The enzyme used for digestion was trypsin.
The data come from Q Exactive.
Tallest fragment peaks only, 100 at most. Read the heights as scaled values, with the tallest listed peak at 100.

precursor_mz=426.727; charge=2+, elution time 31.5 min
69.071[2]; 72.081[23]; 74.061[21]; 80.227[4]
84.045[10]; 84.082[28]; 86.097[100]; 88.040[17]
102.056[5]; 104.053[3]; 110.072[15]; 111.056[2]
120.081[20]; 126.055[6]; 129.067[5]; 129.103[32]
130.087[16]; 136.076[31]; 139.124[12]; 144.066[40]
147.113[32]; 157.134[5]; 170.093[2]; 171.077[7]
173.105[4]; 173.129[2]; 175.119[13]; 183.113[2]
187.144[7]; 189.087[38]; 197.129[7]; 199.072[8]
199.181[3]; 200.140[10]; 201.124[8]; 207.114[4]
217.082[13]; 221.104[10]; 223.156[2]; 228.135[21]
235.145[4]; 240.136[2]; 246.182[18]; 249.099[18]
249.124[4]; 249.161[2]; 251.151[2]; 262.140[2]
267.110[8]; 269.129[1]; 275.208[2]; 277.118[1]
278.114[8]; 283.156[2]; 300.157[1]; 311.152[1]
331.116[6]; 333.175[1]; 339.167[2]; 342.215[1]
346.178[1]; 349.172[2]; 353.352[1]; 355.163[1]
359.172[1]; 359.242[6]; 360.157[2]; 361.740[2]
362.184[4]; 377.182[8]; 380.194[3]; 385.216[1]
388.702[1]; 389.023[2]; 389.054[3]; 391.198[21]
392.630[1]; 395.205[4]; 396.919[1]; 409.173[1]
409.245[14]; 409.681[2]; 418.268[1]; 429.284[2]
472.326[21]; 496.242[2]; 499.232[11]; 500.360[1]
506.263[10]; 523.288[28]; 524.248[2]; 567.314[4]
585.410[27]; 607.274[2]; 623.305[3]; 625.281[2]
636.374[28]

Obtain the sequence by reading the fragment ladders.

The precursor ion at m/z 426.727 carries charge 2+, so its neutral mass is 851.439 Da.

With water plus a proton (19.018) as the starting point, the y ladder from the C-terminus reads:
y1 147.113: +128.095 = K
y2 246.182: +99.069 = V
y3 409.245: +163.063 = Y
y4 523.288: +114.043 = N
y5 636.374: +113.086 = L/I
Difference between MH+ and the last y ion: 216.07 = a gap, perhaps D + T, or E + S

Beginning at a proton (1.007), read the b ions from the N-terminus:
b2 217.082: +216.075 = a gap, perhaps D + T, or E + S
b ion 607.274: +390.192 = a gap, left open
MH+ - H2O - last b ion: 227.16 = a gap, perhaps K + V

These singly charged ions give only part of the sequence: [216.075 Da]LNYVK. Leu and Ile weigh the same, so both are written L.

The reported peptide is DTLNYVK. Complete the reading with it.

216.075 = DT (calculated 216.075)
The peptide's calculated mass is 851.439 Da.

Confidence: 98%
Marked peaks: 147.113 (y1), 246.182 (y2), 409.245 (y3), 523.288 (y4), 636.374 (y5), 217.082 (b2), 607.274 (b5), 129.103 (y1-H2O), 130.087 (y1-NH3), 506.263 (y4-NH3), 199.072 (b2-H2O), 88.040 (a1), 189.087 (a2), 200.140 (int LN-CO), 228.135 (int LN), 278.114 (int NY), 377.182 (int NYV), 391.198 (int LNY), 72.081 (imm(V)), 74.061 (imm(T)), 84.082 (imm(K-NH3)), 86.097 (imm(L/I)), 136.076 (imm(Y))